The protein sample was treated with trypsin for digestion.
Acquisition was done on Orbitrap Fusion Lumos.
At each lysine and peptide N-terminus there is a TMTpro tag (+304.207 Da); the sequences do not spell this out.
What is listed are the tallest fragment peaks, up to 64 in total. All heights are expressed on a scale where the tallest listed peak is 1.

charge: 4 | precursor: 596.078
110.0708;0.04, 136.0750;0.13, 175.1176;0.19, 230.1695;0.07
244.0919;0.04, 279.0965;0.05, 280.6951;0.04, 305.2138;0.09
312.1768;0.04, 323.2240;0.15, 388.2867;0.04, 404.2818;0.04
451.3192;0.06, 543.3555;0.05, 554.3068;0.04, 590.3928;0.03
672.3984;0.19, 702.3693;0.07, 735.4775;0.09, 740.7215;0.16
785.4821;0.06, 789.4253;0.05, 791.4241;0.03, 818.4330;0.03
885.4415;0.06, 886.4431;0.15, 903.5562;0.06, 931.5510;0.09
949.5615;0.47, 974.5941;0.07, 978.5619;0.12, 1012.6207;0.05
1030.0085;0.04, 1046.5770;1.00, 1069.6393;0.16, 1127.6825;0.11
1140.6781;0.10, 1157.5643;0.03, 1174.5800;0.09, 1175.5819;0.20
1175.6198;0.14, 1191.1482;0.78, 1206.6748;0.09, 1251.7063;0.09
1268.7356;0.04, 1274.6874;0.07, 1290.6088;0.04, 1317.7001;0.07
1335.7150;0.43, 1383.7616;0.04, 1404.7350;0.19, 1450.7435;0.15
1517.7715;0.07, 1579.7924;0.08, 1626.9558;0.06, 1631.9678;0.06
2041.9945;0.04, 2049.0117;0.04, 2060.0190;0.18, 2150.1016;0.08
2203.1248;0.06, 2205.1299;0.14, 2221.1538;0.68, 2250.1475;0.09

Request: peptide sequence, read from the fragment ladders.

The neutral mass calculated from the precursor m/z 596.078 and charge 4+ is 2380.283 Da.

Stepping through the y ions from the C-terminus, beginning from water plus a proton (19.018):
y1 175.1176: +156.0998 = R
y3 735.4775: +560.3599 = possibly K(+304.21) + Q (order not shown)
y5 978.5619: +243.0844 = possibly D + Q, or E + N, or G + W (order not shown)
y7 1206.6748: +228.1129 = possibly D + L/I, or E + V, or M + P (order not shown)
y8 1335.7150: +129.0402 = E
y9 1450.7435: +115.0285 = possibly D
y10 1579.7924: +129.0489 = E
End of the y ladder to MH+: 801.50 = a stretch that the mass alone does not identify

b ladder (N-terminus first), start = proton (1.007):
b1 404.2818: +403.2745 = V with the terminal +304.21
b? 931.5510: +527.2692 = a stretch that the mass alone does not identify
b? 1046.5770: +115.0260 = possibly D
b? 1175.6198: +129.0428 = E
b? 1274.6874: +99.0676 = V
b? 1517.7715: +243.0841 = possibly D + Q, or E + N, or G + W (order not shown)

Joining the ladders at b 404.2818 and y 1579.7924: 398.22 = a stretch that the mass alone does not identify
Joining the ladders at b 1274.6874 and y 978.5619: 129.05 = E
Joining the ladders at b 1517.7715 and y 978.5619: 114.04 = N
Joining the ladders at b 1517.7715 and y 735.4775: 129.05 = E

The steps fix V<gap 398.22>E<gap 115.0260>EVENE<gap 560.3599>R, where a mass stands for residues that they leave open.

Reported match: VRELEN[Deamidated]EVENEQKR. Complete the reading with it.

The gap of 398.22 is REL, calculated 398.228.
The gap of 115.0260 is N[Deamidated], calculated 115.027.
The gap of 560.3599 is QK[TMTpro], calculated 560.361.
Whole peptide: calculated 2380.284 Da, measured 2380.283.

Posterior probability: 99%
What each peak is:
175.1176	y1
280.6951	b2++
305.2138	whole tag
404.2818	b1
543.3555	b2-NH3
554.3068	y6++
590.3928	y2-NH3
672.3984	b3-NH3
702.3693	b9++
735.4775	y3
785.4821	b4-NH3
903.5562	a5
931.5510	b5
978.5619	y5
1046.5770	b6
1175.6198	b7
1191.1482	parent++
1206.6748	y7
1274.6874	b8
1317.7001	y8-H2O
1335.7150	y8
1450.7435	y9
1517.7715	b10
1579.7924	y10